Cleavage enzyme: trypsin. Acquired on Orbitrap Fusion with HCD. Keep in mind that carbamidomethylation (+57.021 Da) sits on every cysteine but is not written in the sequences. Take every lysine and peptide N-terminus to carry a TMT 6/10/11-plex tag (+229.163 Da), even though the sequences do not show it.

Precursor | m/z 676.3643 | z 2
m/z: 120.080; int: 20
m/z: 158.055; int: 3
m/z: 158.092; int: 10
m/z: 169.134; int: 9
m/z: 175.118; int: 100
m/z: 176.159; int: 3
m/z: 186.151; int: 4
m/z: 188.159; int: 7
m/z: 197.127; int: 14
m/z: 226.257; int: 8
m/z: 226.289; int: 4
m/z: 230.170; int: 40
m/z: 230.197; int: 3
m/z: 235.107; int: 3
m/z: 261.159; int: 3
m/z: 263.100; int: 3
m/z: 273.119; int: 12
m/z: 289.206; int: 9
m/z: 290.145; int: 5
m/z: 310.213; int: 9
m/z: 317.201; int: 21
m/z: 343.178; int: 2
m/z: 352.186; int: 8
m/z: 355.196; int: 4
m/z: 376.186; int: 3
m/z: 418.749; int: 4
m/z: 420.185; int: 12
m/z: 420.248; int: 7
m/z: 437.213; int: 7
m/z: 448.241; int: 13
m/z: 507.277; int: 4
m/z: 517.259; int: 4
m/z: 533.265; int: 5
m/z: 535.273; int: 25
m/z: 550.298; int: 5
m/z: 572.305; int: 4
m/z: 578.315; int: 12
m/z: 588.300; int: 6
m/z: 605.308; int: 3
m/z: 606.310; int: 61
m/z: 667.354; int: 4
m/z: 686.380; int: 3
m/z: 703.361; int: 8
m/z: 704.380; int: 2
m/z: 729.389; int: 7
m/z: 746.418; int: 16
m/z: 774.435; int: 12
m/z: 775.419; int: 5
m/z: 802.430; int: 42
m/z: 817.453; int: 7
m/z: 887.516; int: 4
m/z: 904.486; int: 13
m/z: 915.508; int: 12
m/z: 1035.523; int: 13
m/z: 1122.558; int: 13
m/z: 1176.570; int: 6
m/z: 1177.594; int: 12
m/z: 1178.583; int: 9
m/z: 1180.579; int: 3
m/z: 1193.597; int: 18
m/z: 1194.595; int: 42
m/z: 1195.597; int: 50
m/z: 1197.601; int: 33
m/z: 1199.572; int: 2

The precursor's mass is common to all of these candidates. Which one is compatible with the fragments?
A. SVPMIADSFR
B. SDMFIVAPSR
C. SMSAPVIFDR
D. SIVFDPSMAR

The peptide is SMSAPVIFDR (C).

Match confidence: 99%
Peak annotations: 120.080: immonium F, 158.092: y1-NH3, 169.134: internal-PV-CO, 175.118: y1, 197.127: internal-PV, 230.170: tag ion, 235.107: internal-FD-CO, 261.159: internal-IF, 263.100: internal-FD, 273.119: y2-NH3, 289.206: a1, 290.145: y2, 310.213: internal-PVI, 317.201: b1, 355.196: internal-SAPV, 376.186: internal-IFD, 420.185: y3-NH3, 420.248: a2, 437.213: y3, 448.241: b2, 507.277: a3, 517.259: b3-H2O, 533.265: y4-NH3, 535.273: b3, 550.298: y4, 572.305: internal-PVIFD, 578.315: a4, 588.300: b4-H2O, 606.310: b4, 667.354: precursor-H2O(2+), 703.361: b5, 729.389: y6-NH3, 746.418: y6, 774.435: a6, 802.430: b6, 817.453: y7, 887.516: a7, 904.486: y8, 915.508: b7, 1035.523: y9